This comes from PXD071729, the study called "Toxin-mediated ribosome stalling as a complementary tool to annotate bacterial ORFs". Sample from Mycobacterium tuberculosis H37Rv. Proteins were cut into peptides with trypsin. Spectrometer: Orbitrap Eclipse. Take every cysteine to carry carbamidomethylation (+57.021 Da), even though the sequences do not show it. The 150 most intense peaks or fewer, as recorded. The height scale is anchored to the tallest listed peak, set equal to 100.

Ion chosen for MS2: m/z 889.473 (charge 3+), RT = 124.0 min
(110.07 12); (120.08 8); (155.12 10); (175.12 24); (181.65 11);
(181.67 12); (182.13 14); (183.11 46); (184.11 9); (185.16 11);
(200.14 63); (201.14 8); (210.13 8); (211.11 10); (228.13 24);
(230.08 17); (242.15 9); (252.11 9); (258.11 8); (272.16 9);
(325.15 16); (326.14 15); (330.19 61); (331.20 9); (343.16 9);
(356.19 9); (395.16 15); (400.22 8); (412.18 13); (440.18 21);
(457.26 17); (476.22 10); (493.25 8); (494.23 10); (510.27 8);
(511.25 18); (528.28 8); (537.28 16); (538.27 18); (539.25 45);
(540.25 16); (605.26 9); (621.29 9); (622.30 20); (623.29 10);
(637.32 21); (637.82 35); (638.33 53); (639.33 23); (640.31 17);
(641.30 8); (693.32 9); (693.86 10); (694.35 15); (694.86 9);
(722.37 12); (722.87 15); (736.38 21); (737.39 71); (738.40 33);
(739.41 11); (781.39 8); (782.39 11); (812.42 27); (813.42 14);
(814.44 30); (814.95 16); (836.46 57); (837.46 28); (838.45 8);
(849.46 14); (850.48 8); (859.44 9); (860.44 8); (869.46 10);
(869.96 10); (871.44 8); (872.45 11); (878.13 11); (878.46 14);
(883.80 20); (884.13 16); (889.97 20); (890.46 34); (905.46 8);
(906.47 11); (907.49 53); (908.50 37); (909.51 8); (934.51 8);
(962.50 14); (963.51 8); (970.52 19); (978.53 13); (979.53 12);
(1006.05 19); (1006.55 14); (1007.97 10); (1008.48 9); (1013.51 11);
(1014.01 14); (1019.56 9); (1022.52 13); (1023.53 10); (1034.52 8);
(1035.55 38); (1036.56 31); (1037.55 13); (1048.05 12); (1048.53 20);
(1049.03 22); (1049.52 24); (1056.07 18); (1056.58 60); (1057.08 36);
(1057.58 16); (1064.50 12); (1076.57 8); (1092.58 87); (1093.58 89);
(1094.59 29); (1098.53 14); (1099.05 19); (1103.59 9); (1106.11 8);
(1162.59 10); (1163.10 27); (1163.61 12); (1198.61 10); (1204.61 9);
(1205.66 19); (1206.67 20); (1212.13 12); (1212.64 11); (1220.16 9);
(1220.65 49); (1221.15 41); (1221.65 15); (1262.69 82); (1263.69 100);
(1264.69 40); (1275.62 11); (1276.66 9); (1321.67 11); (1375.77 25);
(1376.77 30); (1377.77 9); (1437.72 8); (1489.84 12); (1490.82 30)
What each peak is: 110.07 imm(H), 175.12 y1, 200.14 a2, 201.14 a2 13C, 210.13 b2-H2O, 211.11 b2-NH3, 228.13 b2, 230.08 int(DN), 242.15 int(LQ), 252.11 int(HN), 272.16 int(VTA), 325.15 b3-H2O, 326.14 b3-NH3, 343.16 b3, 440.18 b4-NH3, 493.25 int(LQHN), 537.28 y4, 538.27 b5-H2O, 539.25 b5-NH3, 540.25 b5-NH3 13C, 621.29 y5-NH3, 637.32 b12-H2O²⁺, 638.33 y5, 639.33 y5 13C, 693.86 b13-H2O²⁺, 694.35 b13-NH3²⁺, 694.86 b13-NH3²⁺ 13C, 722.37 b14-H2O²⁺, 722.87 b14-NH3²⁺, 737.39 y6, 738.40 y6 13C, 781.39 b8-H2O, 836.46 y7, 837.46 y7 13C, 869.46 y17-NH3²⁺, 869.96 y17-NH3²⁺ 13C, 883.80 prec-NH3³⁺, 884.13 prec-NH3³⁺ 13C, 907.49 y8, 908.50 y8 13C, 909.51 y8 13C2, 934.51 y18²⁺, 978.53 y9, 979.53 y9 13C, 1006.05 b21-H2O²⁺, 1006.55 b21-H2O²⁺ 13C, 1022.52 b10-H2O, 1023.53 b10-H2O 13C, 1035.55 y10, 1036.56 y10 13C, 1037.55 y10 13C2, 1056.07 y21²⁺, 1056.58 b22-H2O²⁺, 1057.08 b22-H2O²⁺ 13C, 1057.58 b22-H2O²⁺ 13C2, 1092.58 y11, 1093.58 y11 13C, 1094.59 y11 13C2, 1205.66 y12, 1206.67 y12 13C, 1262.69 y13, 1263.69 y13 13C, 1264.69 y13 13C2, 1375.77 y14, 1376.77 y14 13C, 1377.77 y14 13C2
Matches:
#1 QVDNVTAALQHNIGLGGAAVVTAYQR 0.99
Modified residues: none
Elemental formula: C115H188N36O37
Monoisotopic mass: 2665.3936 Da
Share of listed intensity explained: 58%
From protein: propanoyl-CoA C-acyltransferase (ltp1, O33332)
Organism: Mycobacterium tuberculosis
Neutral mass: 2665.397 Da
Stretches of unproven order: Q1-V2, N4-V5, T6-A8, L9-N12, A23-Q25